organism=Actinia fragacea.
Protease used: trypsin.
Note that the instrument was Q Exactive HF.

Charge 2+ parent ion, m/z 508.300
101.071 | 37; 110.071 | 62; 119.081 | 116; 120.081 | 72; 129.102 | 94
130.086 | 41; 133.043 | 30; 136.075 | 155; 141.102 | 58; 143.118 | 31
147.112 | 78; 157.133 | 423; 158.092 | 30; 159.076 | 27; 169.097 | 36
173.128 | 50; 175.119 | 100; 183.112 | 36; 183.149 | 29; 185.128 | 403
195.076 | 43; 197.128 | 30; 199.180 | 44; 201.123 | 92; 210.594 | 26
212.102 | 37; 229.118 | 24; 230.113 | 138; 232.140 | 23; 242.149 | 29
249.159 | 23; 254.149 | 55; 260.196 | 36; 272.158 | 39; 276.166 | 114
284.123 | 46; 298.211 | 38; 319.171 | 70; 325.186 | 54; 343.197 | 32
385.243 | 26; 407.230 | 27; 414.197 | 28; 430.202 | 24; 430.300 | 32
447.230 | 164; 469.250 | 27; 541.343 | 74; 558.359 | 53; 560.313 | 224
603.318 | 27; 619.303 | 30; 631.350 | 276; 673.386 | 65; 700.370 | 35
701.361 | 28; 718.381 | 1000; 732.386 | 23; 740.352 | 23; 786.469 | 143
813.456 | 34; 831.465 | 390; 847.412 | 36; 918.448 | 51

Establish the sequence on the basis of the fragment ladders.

The neutral mass calculated from the precursor m/z 508.300 and charge 2+ is 1014.585 Da.

y ladder (C-terminus first), start = water + proton (19.018):
y1 175.119: +156.101 = R
y2 232.140: +57.021 = G
y3 319.171: +87.031 = S
y4 447.230: +128.059 = Q
y5 560.313: +113.083 = L/I
y6 631.350: +71.037 = A
y7 718.381: +87.031 = S
y8 831.465: +113.084 = L/I
From the last y ion to the intact peptide (MH+): 184.13 = a gap, perhaps A + L/I

b ladder, read from the N-terminal end, beginning with a proton (1.007):
b2 185.128: +184.121 = a gap, perhaps A + L/I
b3 298.211: +113.083 = L/I
b4 385.243: +87.032 = S

So far the sequence reads (184.121 Da)LSALQSGR, with masses in place of the unread parts. Any L could be I.

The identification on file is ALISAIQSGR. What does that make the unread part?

184.121 Da is AL, whose residues add up to 184.121.
Its calculated mass is 1014.582 Da, and the precursor gives 1014.585.

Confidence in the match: almost certain, 99%
Fragment annotation: imm(Q) at 101.071, a(2) at 157.133, y(1)-NH3 at 158.092, int SA at 159.076, int IS-CO at 173.128, y(1) at 175.119, int IS-H2O at 183.112, b(2) at 185.128, int IS at 201.123, y(2) at 232.140, int IQ at 242.149, int ISA-H2O at 254.149, int ISA at 272.158, b(3) at 298.211, y(3) at 319.171, b(4) at 385.243, y(8)-H2O(2+) at 407.230, y(4)-NH3 at 430.202, y(4) at 447.230, y(5) at 560.313, y(6) at 631.350, y(7)-H2O at 700.370, y(7)-NH3 at 701.361, y(7) at 718.381, y(8)-H2O at 813.456, y(8) at 831.465